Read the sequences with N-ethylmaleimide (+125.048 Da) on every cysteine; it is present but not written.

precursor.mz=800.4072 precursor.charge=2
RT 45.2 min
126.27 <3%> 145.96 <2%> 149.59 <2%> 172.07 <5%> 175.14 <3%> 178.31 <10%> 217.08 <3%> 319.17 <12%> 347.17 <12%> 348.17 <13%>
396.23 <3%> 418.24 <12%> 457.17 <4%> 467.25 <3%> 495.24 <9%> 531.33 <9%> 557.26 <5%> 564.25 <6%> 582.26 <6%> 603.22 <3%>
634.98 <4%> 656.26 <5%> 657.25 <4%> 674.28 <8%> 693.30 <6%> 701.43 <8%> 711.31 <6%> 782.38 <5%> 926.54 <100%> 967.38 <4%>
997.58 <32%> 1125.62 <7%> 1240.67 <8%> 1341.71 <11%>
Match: NGSTDQAPQGLIVGSR [very strong]
Modified residues: none | Calculated monoisotopic mass: 1598.8012 Da | Cleavages seen: 10 of 15 | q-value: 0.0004 | Measured neutral mass: 1598.800 Da
Fragment annotation: 172.07 b2, 217.08 int TD, 319.17 y3, 396.23 int PQGL, 418.24 y4, 457.17 b5-H2O, 531.33 y5, 656.26 b7-H2O, 657.25 b7-NH3, 674.28 b7, 701.43 y7, 926.54 y9, 997.58 y10, 1125.62 y11, 1240.67 y12, 1341.71 y13

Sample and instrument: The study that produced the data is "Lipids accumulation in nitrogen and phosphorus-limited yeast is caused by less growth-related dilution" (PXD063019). The study's record names Yarrowia lipolytica and Rhodotorula toruloides. Sample conditions: strain: IFO0880; material: cells; method: label-free data-dependent acquisition, Orbitrap Fusion Lumos. Enzymatic digestion was performed using trypsin. Fragmentation: HCD.